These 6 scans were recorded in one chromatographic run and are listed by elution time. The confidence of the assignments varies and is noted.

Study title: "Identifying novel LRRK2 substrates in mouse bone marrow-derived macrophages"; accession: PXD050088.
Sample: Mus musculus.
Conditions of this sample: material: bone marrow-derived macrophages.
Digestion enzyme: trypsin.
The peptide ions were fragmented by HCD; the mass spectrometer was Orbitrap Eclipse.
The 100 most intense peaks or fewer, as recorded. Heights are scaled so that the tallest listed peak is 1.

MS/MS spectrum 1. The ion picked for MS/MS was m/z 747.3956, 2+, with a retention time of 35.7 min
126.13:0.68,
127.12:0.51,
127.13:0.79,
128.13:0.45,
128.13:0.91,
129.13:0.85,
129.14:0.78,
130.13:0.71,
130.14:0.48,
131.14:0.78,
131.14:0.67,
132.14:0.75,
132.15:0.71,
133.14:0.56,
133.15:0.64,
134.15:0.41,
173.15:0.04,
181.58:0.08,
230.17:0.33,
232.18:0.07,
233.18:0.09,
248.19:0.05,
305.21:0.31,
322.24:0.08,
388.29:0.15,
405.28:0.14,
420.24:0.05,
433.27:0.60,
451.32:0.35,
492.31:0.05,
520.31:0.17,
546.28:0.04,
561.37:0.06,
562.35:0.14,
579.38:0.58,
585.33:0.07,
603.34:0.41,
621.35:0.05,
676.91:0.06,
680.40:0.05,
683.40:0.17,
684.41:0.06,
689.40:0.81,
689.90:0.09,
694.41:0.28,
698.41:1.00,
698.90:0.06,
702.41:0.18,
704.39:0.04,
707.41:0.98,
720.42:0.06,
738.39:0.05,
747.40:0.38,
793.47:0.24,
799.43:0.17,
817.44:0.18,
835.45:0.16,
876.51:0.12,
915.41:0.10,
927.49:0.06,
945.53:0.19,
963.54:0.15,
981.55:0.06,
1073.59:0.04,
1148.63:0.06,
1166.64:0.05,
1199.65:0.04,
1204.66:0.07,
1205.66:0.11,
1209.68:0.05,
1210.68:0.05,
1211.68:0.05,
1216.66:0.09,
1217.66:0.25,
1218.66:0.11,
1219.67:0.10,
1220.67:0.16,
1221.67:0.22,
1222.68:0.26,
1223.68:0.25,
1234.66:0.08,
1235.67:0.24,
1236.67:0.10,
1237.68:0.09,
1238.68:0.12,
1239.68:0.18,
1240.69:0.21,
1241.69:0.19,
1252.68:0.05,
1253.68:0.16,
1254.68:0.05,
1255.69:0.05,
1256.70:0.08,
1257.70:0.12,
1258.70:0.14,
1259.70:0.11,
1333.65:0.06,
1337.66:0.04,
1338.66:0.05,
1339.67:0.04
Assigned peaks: 451.32 -> y1+ +K(tmtpro), 579.38 -> y2+ +Q, 694.41 -> y3+ +D, 793.47 -> y4+ +V, 433.27 -> b1+ +(tmtpro)-Q, 520.31 -> b2+ +S, 915.41 -> b5+ +T(ph)VD, 561.37 -> y2-H2O+, 562.35 -> y2-NH3+, 876.51 -> y5-H3PO4+, 963.54 -> y6-H3PO4+, 603.34 -> b3-H3PO4+, 702.41 -> b4-H3PO4+, 817.44 -> b5-H3PO4+, 405.28 -> a1+, 492.31 -> a2+, 698.41 -> prec-H3PO4++, 738.39 -> prec-H2O++, 747.40 -> prec++, 305.21 -> whole tag, 126.13 -> reporter, 127.12 -> reporter, 127.13 -> reporter, 128.13 -> reporter, 128.13 -> reporter, 129.13 -> reporter, 129.14 -> reporter, 130.13 -> reporter, 130.14 -> reporter, 131.14 -> reporter, 131.14 -> reporter, 132.14 -> reporter, 132.15 -> reporter, 133.14 -> reporter, 133.15 -> reporter, 134.15 -> reporter
Best match: (tmtpro)-QST(ph)VDQK(tmtpro)
Confidence: 99%
Calculated mass: 1492.7784 Da
Explained intensity: 66%

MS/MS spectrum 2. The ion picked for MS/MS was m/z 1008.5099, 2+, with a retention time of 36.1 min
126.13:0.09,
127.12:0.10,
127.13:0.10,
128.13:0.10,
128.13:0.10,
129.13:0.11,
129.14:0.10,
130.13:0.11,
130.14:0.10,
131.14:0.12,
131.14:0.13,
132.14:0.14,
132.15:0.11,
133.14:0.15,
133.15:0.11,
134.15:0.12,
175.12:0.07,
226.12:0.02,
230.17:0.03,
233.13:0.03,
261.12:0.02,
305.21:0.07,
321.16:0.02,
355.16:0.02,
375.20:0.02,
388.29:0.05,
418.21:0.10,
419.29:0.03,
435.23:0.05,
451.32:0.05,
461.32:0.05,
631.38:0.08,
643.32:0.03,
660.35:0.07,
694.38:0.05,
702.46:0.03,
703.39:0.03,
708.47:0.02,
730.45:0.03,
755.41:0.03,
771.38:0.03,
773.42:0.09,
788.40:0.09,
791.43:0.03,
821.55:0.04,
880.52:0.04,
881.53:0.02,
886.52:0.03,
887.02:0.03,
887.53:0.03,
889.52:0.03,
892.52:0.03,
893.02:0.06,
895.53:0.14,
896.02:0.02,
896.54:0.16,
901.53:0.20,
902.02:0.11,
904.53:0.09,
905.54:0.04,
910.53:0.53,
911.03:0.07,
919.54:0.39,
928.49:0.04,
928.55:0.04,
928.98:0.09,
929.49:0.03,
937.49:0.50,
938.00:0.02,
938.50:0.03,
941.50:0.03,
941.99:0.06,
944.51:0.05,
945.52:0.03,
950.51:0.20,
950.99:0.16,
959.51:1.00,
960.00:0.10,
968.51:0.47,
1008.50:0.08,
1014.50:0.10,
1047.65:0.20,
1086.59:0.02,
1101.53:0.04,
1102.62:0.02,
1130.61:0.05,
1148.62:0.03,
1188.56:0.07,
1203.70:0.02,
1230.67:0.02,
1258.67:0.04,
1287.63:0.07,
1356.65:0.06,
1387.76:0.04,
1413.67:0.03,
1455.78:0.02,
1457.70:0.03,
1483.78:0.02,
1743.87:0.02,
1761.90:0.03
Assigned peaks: 451.32 -> y1+ +K(tmtpro), 708.47 -> y3+ +TR, 821.55 -> y4+ +L, 1047.65 -> y6+ +PE, 1203.70 -> y8-H3PO4+, 305.21 -> whole tag, 126.13 -> reporter, 127.12 -> reporter, 127.13 -> reporter, 128.13 -> reporter, 128.13 -> reporter, 129.13 -> reporter, 129.14 -> reporter, 130.13 -> reporter, 130.14 -> reporter, 131.14 -> reporter, 131.14 -> reporter, 132.14 -> reporter, 132.15 -> reporter, 133.14 -> reporter, 133.15 -> reporter, 134.15 -> reporter
Best match: (tmtpro)-S(ph)SRSS(ph)PELTRK(tmtpro)
Confidence: 70%
Close rivals: (tmtpro)-SS(ph)RSS(ph)PELTRK(tmtpro) 25%
Too few site-determining ions to place the modification firmly.

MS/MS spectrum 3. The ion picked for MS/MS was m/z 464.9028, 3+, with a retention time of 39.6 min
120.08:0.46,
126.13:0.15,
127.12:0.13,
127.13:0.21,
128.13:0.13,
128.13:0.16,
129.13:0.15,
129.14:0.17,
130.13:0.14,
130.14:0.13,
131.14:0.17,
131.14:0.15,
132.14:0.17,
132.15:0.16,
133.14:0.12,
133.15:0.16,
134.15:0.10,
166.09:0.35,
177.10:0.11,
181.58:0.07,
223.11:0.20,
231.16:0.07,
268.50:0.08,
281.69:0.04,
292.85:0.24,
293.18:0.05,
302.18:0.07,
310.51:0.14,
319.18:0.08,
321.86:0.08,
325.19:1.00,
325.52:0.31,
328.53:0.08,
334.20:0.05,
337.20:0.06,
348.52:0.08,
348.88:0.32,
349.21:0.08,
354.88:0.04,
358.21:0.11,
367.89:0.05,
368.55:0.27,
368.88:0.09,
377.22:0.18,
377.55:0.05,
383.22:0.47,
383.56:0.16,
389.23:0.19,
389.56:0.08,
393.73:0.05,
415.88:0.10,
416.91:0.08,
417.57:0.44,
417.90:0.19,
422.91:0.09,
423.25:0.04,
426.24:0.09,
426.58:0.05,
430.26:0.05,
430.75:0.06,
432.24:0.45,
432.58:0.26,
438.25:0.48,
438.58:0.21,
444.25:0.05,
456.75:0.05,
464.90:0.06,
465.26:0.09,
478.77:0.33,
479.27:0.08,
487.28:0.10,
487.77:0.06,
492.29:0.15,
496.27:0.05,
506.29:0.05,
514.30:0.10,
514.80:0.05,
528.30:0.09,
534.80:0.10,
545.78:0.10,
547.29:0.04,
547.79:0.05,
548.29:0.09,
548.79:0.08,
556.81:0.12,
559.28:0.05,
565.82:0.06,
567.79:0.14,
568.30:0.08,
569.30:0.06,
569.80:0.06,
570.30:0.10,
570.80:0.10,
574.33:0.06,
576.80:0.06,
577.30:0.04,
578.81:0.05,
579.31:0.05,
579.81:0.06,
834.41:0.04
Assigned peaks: 166.09 -> y1+ +F, 223.11 -> y2+ +G, 231.16 -> b1++ +(tmtpro)-R, 834.41 -> y8-H3PO4+, 393.73 -> b4-NH3++, 487.28 -> b6-H3PO4++, 576.80 -> b7-H2O++, 432.24 -> prec-H3PO4+++, 464.90 -> prec+++, 120.08 -> immonium F, 126.13 -> reporter, 127.12 -> reporter, 127.13 -> reporter, 128.13 -> reporter, 128.13 -> reporter, 129.13 -> reporter, 129.14 -> reporter, 130.13 -> reporter, 130.14 -> reporter, 131.14 -> reporter, 131.14 -> reporter, 132.14 -> reporter, 132.15 -> reporter, 133.14 -> reporter, 133.15 -> reporter, 134.15 -> reporter, 432.58 -> prec-H3PO4+++ M+1, 577.30 -> b7-H2O++ M+1
Best match: (tmtpro)-REGRT(ph)SVGF
Confidence: 55%
Close rivals: (tmtpro)-REGRTS(ph)VGF 40%
Too few site-determining ions to place the modification firmly.

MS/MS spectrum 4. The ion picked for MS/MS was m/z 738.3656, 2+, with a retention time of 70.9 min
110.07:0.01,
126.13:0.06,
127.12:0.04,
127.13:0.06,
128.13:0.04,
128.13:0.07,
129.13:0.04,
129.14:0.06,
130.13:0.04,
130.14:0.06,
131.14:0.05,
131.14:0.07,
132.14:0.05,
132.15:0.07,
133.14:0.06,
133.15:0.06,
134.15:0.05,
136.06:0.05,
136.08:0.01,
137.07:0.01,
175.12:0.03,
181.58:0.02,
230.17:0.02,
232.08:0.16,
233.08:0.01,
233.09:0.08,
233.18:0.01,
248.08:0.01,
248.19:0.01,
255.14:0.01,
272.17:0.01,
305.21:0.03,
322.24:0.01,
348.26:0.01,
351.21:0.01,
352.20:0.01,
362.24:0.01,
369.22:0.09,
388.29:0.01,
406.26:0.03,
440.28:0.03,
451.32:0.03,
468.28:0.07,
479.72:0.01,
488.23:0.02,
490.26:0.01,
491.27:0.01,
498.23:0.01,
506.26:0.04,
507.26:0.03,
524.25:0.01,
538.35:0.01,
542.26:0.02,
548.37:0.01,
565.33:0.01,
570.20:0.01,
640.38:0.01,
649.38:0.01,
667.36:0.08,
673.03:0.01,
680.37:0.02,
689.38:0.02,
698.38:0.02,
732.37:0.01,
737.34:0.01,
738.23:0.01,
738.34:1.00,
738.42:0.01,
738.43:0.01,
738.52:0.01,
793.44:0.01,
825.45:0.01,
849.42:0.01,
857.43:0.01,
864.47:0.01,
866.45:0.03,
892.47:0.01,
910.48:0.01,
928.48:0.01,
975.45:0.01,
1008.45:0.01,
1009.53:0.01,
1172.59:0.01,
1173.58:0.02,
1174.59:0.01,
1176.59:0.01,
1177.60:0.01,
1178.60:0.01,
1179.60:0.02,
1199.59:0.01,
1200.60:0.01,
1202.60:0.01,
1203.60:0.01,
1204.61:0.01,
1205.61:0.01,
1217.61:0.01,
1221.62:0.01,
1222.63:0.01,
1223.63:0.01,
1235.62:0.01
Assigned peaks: 175.12 -> y1+ +R, 272.17 -> y2+ +P, 369.22 -> y3+ +P, 1008.45 -> y8+, 468.28 -> b1+ +(tmtpro)-Y, 565.33 -> b2+ +P, 825.45 -> b4+ +PY, 255.14 -> y2-NH3+, 351.21 -> y3-H2O+, 352.20 -> y3-NH3+, 910.48 -> y8-H3PO4+, 1009.53 -> b6-H3PO4+, 440.28 -> a1+, 689.38 -> prec-H3PO4++, 136.08 -> immonium Y, 305.21 -> whole tag, 126.13 -> reporter, 127.12 -> reporter, 127.13 -> reporter, 128.13 -> reporter, 128.13 -> reporter, 129.13 -> reporter, 129.14 -> reporter, 130.13 -> reporter, 130.14 -> reporter, 131.14 -> reporter, 131.14 -> reporter, 132.14 -> reporter, 132.15 -> reporter, 133.14 -> reporter, 133.15 -> reporter, 134.15 -> reporter
Best match: (tmtpro)-YPPYTT(ph)PPR
Confidence: 85%
Close rivals: (tmtpro)-YPPYT(ph)TPPR 15%
Too few site-determining ions to place the modification firmly.
Calculated mass: 1474.7182 Da
Explained intensity: 37%

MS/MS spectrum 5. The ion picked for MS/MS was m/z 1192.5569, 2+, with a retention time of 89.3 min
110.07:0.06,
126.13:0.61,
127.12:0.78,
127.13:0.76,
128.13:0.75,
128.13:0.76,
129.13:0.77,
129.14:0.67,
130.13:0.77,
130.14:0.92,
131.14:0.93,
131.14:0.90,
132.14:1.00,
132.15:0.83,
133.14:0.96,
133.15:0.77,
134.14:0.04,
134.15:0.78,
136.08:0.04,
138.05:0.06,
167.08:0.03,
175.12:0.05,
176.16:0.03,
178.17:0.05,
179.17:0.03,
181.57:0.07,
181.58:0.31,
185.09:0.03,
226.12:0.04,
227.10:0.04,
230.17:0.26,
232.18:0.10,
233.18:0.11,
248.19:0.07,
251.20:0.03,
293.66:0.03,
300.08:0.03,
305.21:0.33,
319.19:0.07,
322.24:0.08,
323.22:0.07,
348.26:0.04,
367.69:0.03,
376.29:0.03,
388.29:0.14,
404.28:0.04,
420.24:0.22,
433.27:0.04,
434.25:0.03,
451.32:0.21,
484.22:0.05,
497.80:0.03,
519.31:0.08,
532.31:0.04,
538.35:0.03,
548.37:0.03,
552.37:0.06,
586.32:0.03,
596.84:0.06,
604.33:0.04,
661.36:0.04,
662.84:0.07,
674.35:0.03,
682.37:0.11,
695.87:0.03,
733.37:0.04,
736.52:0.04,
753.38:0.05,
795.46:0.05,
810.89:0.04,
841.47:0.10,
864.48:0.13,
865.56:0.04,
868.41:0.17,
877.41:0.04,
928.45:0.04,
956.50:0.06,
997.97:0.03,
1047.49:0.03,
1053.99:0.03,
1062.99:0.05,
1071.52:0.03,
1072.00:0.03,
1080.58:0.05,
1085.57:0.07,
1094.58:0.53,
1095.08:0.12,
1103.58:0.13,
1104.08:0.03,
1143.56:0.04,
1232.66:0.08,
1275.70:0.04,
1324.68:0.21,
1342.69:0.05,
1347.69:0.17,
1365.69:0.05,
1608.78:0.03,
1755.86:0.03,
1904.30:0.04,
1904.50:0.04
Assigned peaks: 451.32 -> y1+ +K(tmtpro), 552.37 -> y2+ +T, 420.24 -> b1+ +(tmtpro)-D, 519.31 -> b2+ +V, 682.37 -> b3+ +Y, 795.46 -> b4+ +L, 841.47 -> y5-H3PO4+, 956.50 -> y6-H3PO4+, 1324.68 -> y9-H3PO4+, 662.84 -> y9-H3PO4++, 864.48 -> b5-H3PO4+, 1232.66 -> b8-H3PO4+, 1347.69 -> b9-H3PO4+, 674.35 -> b9-H3PO4++, 1143.56 -> prec-H3PO4++, 484.22 -> int(PRDD), 136.08 -> immonium Y, 305.21 -> whole tag, 126.13 -> reporter, 127.12 -> reporter, 127.13 -> reporter, 128.13 -> reporter, 128.13 -> reporter, 129.13 -> reporter, 129.14 -> reporter, 130.13 -> reporter, 130.14 -> reporter, 131.14 -> reporter, 131.14 -> reporter, 132.14 -> reporter, 132.15 -> reporter, 133.14 -> reporter, 133.15 -> reporter, 134.14 -> reporter, 134.15 -> reporter
Best match: (tmtpro)-DVYLS(ph)PRDDGYS(ph)TK(tmtpro)
Confidence: 90%
Close rivals: (tmtpro)-DVYLS(ph)PRDDGYST(ph)K(tmtpro) 5%
Too few site-determining ions to place the modification firmly.
Calculated mass: 2383.0995 Da
Explained intensity: 78%

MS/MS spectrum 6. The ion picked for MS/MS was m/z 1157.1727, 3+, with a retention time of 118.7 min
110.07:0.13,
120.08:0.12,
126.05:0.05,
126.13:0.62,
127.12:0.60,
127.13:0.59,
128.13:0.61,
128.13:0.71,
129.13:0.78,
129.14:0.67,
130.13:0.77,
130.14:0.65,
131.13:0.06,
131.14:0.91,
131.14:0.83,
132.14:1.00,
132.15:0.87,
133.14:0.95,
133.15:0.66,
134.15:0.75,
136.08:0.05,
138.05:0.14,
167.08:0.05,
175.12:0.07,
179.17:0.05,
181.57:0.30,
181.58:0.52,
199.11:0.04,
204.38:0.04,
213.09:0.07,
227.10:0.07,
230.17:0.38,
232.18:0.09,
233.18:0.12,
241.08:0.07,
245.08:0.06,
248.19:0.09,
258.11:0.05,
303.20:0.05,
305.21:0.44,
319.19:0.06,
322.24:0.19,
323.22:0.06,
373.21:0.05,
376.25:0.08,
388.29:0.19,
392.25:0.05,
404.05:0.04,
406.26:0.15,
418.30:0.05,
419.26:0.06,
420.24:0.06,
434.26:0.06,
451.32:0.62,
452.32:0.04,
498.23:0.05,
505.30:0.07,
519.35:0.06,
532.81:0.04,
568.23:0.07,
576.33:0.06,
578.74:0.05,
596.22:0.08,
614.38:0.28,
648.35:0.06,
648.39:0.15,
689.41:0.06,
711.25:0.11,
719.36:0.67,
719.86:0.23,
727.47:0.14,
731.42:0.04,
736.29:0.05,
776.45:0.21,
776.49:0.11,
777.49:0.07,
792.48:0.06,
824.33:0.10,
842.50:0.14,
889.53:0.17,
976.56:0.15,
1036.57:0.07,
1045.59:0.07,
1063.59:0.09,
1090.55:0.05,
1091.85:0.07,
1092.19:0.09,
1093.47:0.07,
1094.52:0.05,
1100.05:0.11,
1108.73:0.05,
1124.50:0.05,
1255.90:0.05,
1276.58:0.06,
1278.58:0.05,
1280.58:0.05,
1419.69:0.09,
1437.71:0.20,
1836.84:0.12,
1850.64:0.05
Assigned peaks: 451.32 -> y1+ +K(tmtpro), 614.38 -> y2+ +Y, 727.47 -> y3+ +I, 842.50 -> y4+ +D, 1036.57 -> y6+ +GH, 1437.71 -> y10+, 719.36 -> y10++, 406.26 -> b1+ +(tmtpro)-T, 519.35 -> b2+ +L, 648.39 -> b3+ +E, 776.45 -> b4+ +Q, 889.53 -> b5+ +L, 976.56 -> b6+ +S, 1063.59 -> b7+ +S, 1419.69 -> y10-H2O+, 1045.59 -> b7-H2O+, 596.22 -> int(PGSC(cam)GH), 110.07 -> immonium H, 120.08 -> immonium F, 136.08 -> immonium Y, 305.21 -> whole tag, 126.13 -> reporter, 127.12 -> reporter, 127.13 -> reporter, 128.13 -> reporter, 128.13 -> reporter, 129.13 -> reporter, 129.14 -> reporter, 130.13 -> reporter, 130.14 -> reporter, 131.13 -> reporter, 131.14 -> reporter, 131.14 -> reporter, 132.14 -> reporter, 132.15 -> reporter, 133.14 -> reporter, 133.15 -> reporter, 134.15 -> reporter, 452.32 -> y1+ M+1, 719.86 -> y10++ M+1
Best match: (tmtpro)-TLEQLSSFS(ph)S(ph)DEEDPGSC(cam)GHDIYK(tmtpro)
Confidence: 90%
Calculated mass: 3468.4967 Da
Explained intensity: 76%
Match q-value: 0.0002